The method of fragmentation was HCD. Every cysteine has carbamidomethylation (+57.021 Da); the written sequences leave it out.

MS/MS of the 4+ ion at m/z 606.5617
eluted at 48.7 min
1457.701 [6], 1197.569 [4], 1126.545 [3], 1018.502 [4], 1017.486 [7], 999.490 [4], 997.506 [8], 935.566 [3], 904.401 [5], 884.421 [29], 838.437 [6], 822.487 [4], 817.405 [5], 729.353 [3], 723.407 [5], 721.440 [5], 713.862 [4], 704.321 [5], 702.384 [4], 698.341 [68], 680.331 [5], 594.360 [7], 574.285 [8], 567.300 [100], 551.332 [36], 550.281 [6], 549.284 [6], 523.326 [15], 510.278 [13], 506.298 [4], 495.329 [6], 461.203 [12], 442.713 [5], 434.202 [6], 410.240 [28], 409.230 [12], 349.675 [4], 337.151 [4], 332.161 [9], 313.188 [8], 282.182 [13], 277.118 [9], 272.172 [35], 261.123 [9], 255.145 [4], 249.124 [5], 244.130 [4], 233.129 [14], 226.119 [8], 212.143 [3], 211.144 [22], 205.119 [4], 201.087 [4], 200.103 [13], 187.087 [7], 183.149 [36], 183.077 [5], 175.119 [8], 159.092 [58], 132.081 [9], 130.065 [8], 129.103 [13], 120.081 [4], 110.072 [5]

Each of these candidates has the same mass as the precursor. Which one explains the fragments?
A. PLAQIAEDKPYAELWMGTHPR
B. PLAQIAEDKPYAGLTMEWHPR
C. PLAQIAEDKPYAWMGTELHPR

Option A, PLAQIAEDKPYAELWMGTHPR.

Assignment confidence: almost certain
Peak labels: y1 175.119; y2 272.172; y3 409.230; y3++ 205.119; y4 510.278; y5 567.300; y6 698.341; y6++ 349.675; y7 884.421; y7++ 442.713; y8 997.506; y9 1126.545; y12 1457.701; y12++ 729.353; b2 211.144; b3 282.182; b4 410.240; b5 523.326; b6 594.360; b7 723.407; b8 838.437; b13++ 713.862; y2-NH3 255.145; y5-H2O 549.284; y6-H2O 680.331; y7-NH3++ 434.202; b5-NH3 506.298; b18-NH3++ 999.490; a2 183.149; a5 495.329; int. AE-H2O 183.077; int. AQ 200.103; int. AE 201.087; int. PY-CO 233.129; int. DK 244.130; int. PY 261.123; int. LAQ 313.188; int. PYA 332.161; int. PYAE 461.203; int. PYAEL 574.285; Imm-H 110.072; Imm-W 159.092